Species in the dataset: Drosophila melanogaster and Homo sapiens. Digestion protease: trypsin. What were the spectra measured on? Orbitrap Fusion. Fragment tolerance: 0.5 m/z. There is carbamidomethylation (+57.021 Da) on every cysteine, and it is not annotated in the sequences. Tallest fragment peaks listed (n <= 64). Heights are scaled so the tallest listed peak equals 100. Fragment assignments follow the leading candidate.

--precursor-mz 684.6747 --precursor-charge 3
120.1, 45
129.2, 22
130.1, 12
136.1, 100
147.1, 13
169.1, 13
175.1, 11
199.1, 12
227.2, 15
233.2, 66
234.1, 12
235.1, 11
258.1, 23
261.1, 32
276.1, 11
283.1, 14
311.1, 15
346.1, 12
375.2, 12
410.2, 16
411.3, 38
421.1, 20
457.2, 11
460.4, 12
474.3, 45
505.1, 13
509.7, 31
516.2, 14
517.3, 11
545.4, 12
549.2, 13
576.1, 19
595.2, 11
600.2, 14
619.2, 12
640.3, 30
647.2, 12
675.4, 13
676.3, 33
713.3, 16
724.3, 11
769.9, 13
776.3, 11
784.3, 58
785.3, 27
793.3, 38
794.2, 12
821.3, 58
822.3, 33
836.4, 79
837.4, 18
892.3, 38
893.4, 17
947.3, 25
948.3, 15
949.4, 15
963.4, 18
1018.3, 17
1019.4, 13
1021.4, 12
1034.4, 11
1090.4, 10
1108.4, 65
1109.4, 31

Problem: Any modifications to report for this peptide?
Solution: Nope.

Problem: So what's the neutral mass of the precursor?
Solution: Applying (m/z − 1.00728) × 3 yields 2051.002 Da.

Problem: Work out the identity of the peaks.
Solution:
m/z 147.1: y1
m/z 595.2: y5
m/z 724.3: y6
m/z 821.3: y7
m/z 411.3: y7^2
m/z 892.3: y8
m/z 963.4: y9
m/z 1034.4: y10
m/z 600.2: b5
m/z 713.3: b6
m/z 784.3: b7
m/z 947.3: b8
m/z 474.3: b8^2
m/z 1018.3: b9
m/z 509.7: b9^2
m/z 545.4: b10^2
m/z 283.1: b2-H2O
m/z 136.1: imm Y
m/z 785.3: b7 iso1
m/z 822.3: y7 iso1
m/z 893.4: y8 iso1
m/z 948.3: b8 iso1
m/z 1019.4: b9 iso1

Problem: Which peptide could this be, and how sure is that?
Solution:
* YHLDAIAYAAAAPEYDAVK, probability 99%

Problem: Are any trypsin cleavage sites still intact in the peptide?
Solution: No missed cleavages.